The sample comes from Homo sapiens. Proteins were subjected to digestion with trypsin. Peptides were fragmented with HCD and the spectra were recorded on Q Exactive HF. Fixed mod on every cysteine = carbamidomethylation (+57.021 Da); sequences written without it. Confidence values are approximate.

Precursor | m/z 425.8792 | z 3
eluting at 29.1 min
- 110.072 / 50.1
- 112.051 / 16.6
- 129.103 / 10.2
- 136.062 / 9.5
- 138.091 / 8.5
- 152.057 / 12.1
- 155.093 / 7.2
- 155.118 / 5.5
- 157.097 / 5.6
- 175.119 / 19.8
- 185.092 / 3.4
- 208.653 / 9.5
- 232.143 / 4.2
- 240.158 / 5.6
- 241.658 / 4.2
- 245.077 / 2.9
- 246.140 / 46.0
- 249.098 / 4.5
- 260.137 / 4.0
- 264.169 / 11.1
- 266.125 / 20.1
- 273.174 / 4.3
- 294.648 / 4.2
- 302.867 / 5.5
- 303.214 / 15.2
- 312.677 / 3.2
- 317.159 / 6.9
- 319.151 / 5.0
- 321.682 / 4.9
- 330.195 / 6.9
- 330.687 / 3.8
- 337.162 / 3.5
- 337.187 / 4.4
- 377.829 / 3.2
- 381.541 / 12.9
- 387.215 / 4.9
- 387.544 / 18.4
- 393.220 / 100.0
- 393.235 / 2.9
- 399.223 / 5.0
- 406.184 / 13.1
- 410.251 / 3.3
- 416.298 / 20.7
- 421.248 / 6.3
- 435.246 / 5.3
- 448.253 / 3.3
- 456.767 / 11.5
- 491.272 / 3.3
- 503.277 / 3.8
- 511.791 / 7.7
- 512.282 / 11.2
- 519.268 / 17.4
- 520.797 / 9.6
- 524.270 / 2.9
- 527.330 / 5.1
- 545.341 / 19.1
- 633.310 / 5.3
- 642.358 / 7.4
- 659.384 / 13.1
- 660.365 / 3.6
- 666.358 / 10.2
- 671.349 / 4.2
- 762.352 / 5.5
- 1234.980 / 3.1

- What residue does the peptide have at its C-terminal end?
  Residue: arginine (R).

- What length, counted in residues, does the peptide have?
  Number of residues: 10.

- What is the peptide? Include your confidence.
  HQAS(+79.97)INELKR (prob. 0.99)

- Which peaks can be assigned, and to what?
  [(393.220, "p-H3PO4(3+)"), (110.072, "imm(H)"), (416.298, "y3"), (266.125, "b2"), (175.119, "y1"), (545.341, "y4"), (519.268, "b5-H3PO4"), (303.214, "y2"), (406.184, "b4-H3PO4"), (659.384, "y5"), (456.767, "y8-H3PO4(2+)"), (264.169, "y4-H2O(2+)"), (520.797, "y9-H3PO4(2+)"), (208.653, "y3(2+)"), (642.358, "y5-NH3"), (317.159, "b6-H3PO4(2+)"), (330.195, "y5(2+)"), (421.248, "y7-H3PO4(2+)"), (762.352, "b7-H3PO4"), (633.310, "b6-H3PO4"), (527.330, "y4-H2O"), (319.151, "b3-H2O"), (321.682, "y5-NH3(2+)"), (249.098, "b2-NH3"), (273.174, "y4(2+)"), (260.137, "b5-H3PO4(2+)"), (337.162, "b3")]